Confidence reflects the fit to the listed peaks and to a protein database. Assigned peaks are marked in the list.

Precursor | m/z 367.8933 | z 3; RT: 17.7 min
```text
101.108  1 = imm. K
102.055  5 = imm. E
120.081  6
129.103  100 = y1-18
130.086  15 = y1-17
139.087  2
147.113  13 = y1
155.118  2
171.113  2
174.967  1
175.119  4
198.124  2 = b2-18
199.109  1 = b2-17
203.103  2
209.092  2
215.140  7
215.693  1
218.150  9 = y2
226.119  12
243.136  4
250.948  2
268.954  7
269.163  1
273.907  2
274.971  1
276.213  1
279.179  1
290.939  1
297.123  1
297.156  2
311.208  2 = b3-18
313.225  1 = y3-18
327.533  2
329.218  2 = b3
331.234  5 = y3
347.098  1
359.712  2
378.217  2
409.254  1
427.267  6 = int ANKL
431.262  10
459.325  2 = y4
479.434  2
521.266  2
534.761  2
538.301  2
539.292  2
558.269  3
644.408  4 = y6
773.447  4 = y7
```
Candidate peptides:
* SKIEANKLAK: 0.99
Mods: none
Elemental formula: C48H88N14O15
Calculated monoisotopic mass: 1100.6554 Da
Precursor error: +2.5 ppm
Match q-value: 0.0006
Stretches of unproven order: S1-I3, A5-N6

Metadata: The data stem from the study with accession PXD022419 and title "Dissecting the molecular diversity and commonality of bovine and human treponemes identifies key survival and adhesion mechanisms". The proteins had been digested by trypsin. Mass spectrometer: Q Exactive.